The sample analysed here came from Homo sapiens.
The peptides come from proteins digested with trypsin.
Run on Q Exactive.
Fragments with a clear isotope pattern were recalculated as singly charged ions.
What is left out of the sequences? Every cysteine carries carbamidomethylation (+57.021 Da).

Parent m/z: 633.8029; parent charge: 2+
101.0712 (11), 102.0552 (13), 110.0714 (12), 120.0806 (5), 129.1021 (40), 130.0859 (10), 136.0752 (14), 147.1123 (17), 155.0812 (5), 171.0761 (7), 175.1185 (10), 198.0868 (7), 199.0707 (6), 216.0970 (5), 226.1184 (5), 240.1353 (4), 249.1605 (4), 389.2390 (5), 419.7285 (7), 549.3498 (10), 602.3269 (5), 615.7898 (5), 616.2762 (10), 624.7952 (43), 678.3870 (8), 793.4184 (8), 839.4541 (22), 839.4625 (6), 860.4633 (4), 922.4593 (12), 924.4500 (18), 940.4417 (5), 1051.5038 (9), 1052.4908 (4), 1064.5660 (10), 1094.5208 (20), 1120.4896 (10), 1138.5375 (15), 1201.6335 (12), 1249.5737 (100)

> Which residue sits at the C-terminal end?
K (lysine).

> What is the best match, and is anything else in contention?
QSEEDEFRVK
Chance of being right: 99%

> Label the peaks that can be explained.
101.0712 -> a1, 102.0552 -> imm(E), 120.0806 -> imm(F), 129.1021 -> y1-H2O, 130.0859 -> y1-NH3, 147.1123 -> y1, 198.0868 -> b2-H2O, 199.0707 -> b2-NH3, 216.0970 -> b2, 549.3498 -> y4, 624.7952 -> precursor-H2O++, 678.3870 -> y5, 793.4184 -> y6, 922.4593 -> y7, 1051.5038 -> y8, 1120.4896 -> b9, 1138.5375 -> y9

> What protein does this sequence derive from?
PALM2-AKAP2 fusion protein (PALM2AKAP2, Q9Y2D5), residues 69 to 78.

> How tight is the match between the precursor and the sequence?
m/z (calc) = 633.8017; error = +1.9 ppm.

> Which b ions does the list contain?
b2 and b9.

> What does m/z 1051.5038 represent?
The ion at m/z 1051.5038 is y8, corresponding to the last 8 residues (EEDEFRVK), charge 1+.